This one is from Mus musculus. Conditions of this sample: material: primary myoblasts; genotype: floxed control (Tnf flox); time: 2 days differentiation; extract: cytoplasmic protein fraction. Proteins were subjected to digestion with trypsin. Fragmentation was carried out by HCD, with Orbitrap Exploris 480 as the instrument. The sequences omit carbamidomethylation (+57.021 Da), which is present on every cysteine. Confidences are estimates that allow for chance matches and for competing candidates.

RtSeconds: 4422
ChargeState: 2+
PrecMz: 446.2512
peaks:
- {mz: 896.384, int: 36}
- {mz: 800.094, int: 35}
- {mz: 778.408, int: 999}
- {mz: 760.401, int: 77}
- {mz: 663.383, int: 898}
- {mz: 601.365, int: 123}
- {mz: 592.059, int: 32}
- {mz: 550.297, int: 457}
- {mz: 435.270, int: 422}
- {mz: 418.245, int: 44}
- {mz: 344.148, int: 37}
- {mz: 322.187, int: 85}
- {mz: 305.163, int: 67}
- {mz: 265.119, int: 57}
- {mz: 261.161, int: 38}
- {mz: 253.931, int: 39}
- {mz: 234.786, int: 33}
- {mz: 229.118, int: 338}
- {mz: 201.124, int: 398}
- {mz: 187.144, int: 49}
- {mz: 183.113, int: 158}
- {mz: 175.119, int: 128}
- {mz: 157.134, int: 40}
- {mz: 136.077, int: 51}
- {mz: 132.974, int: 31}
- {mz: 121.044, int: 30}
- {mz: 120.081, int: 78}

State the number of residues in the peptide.
It has 7 residues.

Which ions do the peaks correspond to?
175.119: y1; 322.187: y2; 435.270: y3; 550.297: y4; 663.383: y5; 778.408: y6; 229.118: b2; 305.163: y2-NH3; 418.245: y3-NH3; 760.401: y6-H2O; 201.124: a2; 261.161: LF internal; 344.148: DLD internal; 120.081: immonium F

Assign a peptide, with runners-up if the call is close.
LDLDLFR
Posterior probability: 99%
Lower-ranked matches: nothing close

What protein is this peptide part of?
Serine--tRNA ligase, cytoplasmic (Sars1, P26638), residues 3 to 9.

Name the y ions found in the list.
y1, y2, y3, y4, y5 and y6.

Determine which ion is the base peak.
The ion y6 accounts for m/z 778.408: the last 6 residues (DLDLFR), charge 1+.

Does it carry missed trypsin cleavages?
No.